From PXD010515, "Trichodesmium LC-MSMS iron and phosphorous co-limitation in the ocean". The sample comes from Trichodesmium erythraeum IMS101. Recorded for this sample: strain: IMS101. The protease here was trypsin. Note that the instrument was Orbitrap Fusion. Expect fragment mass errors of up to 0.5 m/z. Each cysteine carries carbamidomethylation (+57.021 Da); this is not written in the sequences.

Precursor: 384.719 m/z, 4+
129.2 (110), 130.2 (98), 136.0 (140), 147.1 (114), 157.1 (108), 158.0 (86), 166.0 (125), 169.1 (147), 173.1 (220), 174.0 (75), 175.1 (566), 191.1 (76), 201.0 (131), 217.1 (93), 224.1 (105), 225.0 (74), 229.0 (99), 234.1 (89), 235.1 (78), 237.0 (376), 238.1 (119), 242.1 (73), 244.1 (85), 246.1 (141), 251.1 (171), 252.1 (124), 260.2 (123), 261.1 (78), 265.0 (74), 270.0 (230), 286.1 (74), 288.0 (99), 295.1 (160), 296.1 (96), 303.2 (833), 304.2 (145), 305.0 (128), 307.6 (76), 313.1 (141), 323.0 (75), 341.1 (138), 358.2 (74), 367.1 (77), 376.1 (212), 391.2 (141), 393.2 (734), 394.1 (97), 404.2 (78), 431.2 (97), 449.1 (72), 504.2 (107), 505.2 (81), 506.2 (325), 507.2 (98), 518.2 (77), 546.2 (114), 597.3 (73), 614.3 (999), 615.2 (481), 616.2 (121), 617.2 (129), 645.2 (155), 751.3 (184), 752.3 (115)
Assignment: EGTAISLIHPVDKR (prob. 99%)
Modified residues: none
Molecular formula: C67H114N20O21
Calculated monoisotopic mass: 1534.8467 Da
Cleavages seen: 5 of 13
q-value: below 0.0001
From protein: RNA helicase (Tery_3732, Q10Y86)
Species: Trichodesmium erythraeum
Fragment annotation:
614.3 → y5
303.2 → y2
393.2 → b8^2+
175.1 → y1
615.2 → y5 iso1
270.0 → b3-H2O
751.3 → y6
169.1 → b2-H2O
341.1 → b4-H2O
617.2 → b12^2+
260.2 → a3
752.3 → y6 iso1
288.0 → b3
307.6 → y5^2+
286.1 → y2-NH3
597.3 → y5-NH3